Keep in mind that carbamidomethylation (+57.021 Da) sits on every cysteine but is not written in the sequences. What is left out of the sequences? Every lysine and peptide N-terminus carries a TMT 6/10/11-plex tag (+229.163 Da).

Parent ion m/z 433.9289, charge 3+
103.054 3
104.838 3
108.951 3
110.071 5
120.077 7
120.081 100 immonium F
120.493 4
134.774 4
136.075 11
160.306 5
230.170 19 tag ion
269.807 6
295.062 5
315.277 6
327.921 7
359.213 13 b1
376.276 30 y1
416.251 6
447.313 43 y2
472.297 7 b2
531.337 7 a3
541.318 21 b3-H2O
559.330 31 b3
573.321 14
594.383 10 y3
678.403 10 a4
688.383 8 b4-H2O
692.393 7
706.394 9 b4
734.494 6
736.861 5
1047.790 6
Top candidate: ELSFFAK (prob. 0.99)
Intensity explained: 73%
Bond coverage: 6 of 6
Source protein: Isocitrate dehydrogenase [NADP] (IDH1, A0ABI7YFB6)
Residues: 362-368
Measured neutral mass: 1298.765 Da
Residues the ladder does not order: none

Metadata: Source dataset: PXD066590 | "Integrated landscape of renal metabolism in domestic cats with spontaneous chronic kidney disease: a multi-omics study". The sample material stems from Felis catus. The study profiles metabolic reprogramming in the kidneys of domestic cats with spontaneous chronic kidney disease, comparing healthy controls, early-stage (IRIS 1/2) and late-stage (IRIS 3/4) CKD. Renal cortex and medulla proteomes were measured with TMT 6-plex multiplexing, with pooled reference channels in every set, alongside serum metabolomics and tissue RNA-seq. Recorded for this sample: material: kidney medulla. Protease used: trypsin. Mass spectrometer: Orbitrap Fusion Lumos.